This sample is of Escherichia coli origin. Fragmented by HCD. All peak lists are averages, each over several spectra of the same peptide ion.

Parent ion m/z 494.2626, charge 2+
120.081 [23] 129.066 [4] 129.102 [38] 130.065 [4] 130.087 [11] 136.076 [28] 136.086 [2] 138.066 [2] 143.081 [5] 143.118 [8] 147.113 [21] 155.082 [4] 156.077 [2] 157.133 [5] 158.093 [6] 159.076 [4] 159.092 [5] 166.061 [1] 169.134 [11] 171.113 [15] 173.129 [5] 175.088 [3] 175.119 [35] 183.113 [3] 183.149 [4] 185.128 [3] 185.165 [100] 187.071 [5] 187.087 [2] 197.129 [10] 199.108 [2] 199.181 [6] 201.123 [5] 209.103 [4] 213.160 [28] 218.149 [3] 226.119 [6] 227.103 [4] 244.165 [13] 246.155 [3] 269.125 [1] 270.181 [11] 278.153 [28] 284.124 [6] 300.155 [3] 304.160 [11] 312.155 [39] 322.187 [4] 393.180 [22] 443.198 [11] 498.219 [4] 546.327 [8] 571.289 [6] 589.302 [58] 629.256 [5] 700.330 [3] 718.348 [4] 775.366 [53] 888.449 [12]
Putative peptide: VLGEPVDMK 0.99
Modifications: none
Formula: C43H74N10O14S
Protein match: ATP synthase subunit beta (atpD, P0ABB4)
Protein's organism: Escherichia coli
Order not shown by the fragments: P5-V6
What each peak is: a2 185.17, y5 589.30, y7 775.37, PVD internal 312.16, y1-H2O 129.10, b2 213.16, y2 278.15, y3 393.18, y1 147.11, LG internal 171.11, y8 888.45, b3 270.18, PVDM internal 443.20, y1-NH3 130.09, PV-CO internal 169.13, PV internal 197.13, LG-CO internal 143.12, GEP internal 284.12, y5-H2O 571.29, GE internal 187.07, GE-CO internal 159.08, y6 718.35, EP internal 227.10, LGE internal 300.16, y6-H2O 700.33, EP-CO internal 199.11